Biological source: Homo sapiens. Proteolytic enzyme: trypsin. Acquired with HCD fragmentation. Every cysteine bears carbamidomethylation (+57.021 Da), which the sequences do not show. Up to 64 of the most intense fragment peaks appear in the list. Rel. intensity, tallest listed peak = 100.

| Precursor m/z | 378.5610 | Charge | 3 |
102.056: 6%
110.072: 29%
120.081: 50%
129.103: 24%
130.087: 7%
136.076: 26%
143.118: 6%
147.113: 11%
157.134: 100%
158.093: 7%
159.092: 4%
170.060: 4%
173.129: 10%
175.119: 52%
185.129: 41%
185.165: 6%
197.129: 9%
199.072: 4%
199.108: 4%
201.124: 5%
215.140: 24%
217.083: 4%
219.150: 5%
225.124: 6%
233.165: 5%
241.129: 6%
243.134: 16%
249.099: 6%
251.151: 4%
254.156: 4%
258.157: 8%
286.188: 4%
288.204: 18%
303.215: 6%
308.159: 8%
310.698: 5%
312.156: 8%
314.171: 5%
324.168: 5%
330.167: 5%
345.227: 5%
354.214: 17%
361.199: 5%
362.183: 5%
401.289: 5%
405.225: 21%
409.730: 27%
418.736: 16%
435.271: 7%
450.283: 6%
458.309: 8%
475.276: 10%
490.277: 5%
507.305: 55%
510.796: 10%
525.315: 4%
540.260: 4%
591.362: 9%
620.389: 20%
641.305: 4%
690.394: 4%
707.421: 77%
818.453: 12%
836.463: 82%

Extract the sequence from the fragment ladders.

For precursor m/z 378.5610 and charge 3+: neutral mass 1132.661 Da.

Beginning at water plus a proton (19.018), read the y ions from the C-terminus:
y1 175.119: +156.101 = R
y2 303.215: +128.096 = K
y3 450.283: +147.068 = F
y4 507.305: +57.022 = G
y5 620.389: +113.084 = L/I
y6 707.421: +87.032 = S
y7 836.463: +129.042 = E
Last y ion to whole peptide (MH+): 297.21 = an open gap

So far the sequence reads [gap 297.21]ESLGFKR, with masses in place of the unread parts. L is written for L/I.

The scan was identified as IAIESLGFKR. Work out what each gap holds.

297.21 = IAI (calculated 297.205)
Its calculated mass is 1132.660 Da, and the precursor gives 1132.661.

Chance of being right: 0.99
Explained peaks: 175.119 = y1 | 303.215 = y2 | 450.283 = y3 | 507.305 = y4 | 254.156 = y4^2+ | 620.389 = y5 | 310.698 = y5^2+ | 707.421 = y6 | 354.214 = y6^2+ | 836.463 = y7 | 418.736 = y7^2+ | 475.276 = y8^2+ | 510.796 = y9^2+ | 185.129 = b2 | 158.093 = y1-17 | 286.188 = y2-17 | 490.277 = y4-17 | 690.394 = y6-17 | 818.453 = y7-18 | 409.730 = y7-18^2+ | 157.134 = a2 | 173.129 = internal SL-28 | 199.072 = internal ES-18 | 201.124 = internal SL | 215.140 = internal IE-28 | 217.083 = internal ES | 225.124 = internal IE-18 | 243.134 = internal IE | 312.156 = internal IES-18 | 314.171 = internal AIE | 330.167 = internal IES | 102.056 = imm(E) | 120.081 = imm(F)